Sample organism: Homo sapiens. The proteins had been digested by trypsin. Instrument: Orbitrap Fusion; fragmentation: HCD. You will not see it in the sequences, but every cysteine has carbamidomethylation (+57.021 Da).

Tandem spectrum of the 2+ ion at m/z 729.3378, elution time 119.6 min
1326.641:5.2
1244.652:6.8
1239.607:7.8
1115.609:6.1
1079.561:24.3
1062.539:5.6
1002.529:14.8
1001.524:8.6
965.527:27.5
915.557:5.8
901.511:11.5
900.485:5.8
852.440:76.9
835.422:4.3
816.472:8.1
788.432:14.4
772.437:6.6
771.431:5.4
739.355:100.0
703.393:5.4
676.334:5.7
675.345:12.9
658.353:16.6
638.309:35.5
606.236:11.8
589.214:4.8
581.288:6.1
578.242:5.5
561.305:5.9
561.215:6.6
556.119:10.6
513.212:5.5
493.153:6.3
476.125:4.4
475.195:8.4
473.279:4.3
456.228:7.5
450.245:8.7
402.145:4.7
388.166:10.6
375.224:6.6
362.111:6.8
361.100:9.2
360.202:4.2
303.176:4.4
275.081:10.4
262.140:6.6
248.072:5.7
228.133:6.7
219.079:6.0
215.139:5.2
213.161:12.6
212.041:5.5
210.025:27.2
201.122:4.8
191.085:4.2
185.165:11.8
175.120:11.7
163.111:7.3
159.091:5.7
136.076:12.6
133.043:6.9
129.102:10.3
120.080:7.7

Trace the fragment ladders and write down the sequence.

From precursor m/z 729.3378 and charge 2+, the neutral mass comes to 1456.661 Da.

We read the y series from the C-terminus, starting from water plus a proton (19.018):
y1 175.120: +156.102 = R
y2 303.176: +128.056 = Q
y3 450.245: +147.069 = F
y4 581.288: +131.043 = M
y5 638.309: +57.021 = G
y6 739.355: +101.046 = T
y7 852.440: +113.085 = L/I
y8 965.527: +113.087 = L/I
y9 1079.561: +114.034 = N
y10 1239.607: +160.046 = C(+57.02)
y11 1326.641: +87.034 = S
Gap from the last y ion to MH+: 131.03 = M

b ladder, starting at 1.007 for a proton, read from the N-terminus:
b2 219.079: +218.072 = a gap that fits A + M(+15.99), or M + S (order open)
b4 493.153: +274.074 = a gap that fits C(+57.02) + N (order open)
b5 606.236: +113.083 = L/I

Peptide: MSCNLITGMFQR | calculated mass: 1456.663 Da. The masses do not tell L from I, so that choice is not read from the ladders.

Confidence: very high, 99%
Matched peaks: 120.08 [imm F] | 133.04 [imm C(cam)] | 175.12 [y1+] | 191.09 [a2+] | 215.14 [internal-IT] | 219.08 [b2+] | 228.13 [internal-NL] | 248.07 [internal-SC] | 275.08 [internal-CN] | 303.18 [y2+] | 361.10 [b3-H2O+] | 362.11 [internal-SCN] | 388.17 [internal-CNL] | 450.25 [y3+] | 475.20 [internal-SCNL] | 476.13 [b4-NH3+] | 493.15 [b4+] | 578.24 [a5+] | 581.29 [y4+] | 589.21 [b5-NH3+] | 606.24 [b5+] | 638.31 [y5+] | 739.36 [y6+] | 835.42 [y7-NH3+] | 852.44 [y7+] | 965.53 [y8+] | 1062.54 [y9-NH3+] | 1079.56 [y9+] | 1239.61 [y10+] | 1326.64 [y11+]